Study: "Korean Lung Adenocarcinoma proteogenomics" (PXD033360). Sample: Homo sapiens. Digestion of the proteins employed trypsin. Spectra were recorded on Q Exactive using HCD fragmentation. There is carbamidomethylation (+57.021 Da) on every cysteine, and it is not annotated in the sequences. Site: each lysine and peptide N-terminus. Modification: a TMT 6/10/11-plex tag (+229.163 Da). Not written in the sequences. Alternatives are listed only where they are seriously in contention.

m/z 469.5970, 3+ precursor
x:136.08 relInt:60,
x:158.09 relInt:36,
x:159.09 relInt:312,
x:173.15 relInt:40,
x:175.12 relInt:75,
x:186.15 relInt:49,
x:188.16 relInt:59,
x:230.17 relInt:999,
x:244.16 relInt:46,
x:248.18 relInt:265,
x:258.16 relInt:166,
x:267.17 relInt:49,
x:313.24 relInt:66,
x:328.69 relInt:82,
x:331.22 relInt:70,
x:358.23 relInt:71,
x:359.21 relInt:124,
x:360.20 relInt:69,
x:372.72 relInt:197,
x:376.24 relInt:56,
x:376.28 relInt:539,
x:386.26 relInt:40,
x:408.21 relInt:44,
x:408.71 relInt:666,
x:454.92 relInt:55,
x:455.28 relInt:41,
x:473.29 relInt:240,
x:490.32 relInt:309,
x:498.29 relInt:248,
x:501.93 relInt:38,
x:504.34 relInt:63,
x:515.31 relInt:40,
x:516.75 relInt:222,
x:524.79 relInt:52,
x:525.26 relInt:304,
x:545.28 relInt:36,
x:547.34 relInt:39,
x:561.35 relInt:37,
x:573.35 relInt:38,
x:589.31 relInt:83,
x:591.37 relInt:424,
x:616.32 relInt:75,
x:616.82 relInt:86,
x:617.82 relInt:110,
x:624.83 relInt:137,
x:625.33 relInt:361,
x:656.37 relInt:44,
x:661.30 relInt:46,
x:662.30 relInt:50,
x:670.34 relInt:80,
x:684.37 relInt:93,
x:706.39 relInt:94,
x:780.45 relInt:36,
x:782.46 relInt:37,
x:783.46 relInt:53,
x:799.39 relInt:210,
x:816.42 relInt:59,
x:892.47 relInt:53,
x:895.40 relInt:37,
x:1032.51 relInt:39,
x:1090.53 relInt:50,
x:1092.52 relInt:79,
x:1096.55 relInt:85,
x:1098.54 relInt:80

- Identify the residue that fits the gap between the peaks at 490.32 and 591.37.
  The observed gap, 101.05, agrees with the residue mass of threonine (T), 101.05.

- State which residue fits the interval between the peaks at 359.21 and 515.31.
  The spacing of 156.10 matches arginine (R), whose residue mass is 156.10.

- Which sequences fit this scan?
  ERWDTNK - very strong

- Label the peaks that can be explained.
  376.28 = y1, 490.32 = y2, 591.37 = y3, 706.39 = y4, 892.47 = y5, 524.79 = y6++, 359.21 = b1, 515.31 = b2, 258.16 = b2++, 816.42 = b4, 408.71 = b4++, 473.29 = y2-NH3, 573.35 = y3-H2O, 498.29 = b2-NH3, 684.37 = b3-NH3, 799.39 = b4-NH3, 331.22 = a1, 159.09 = W immonium, 230.17 = whole tag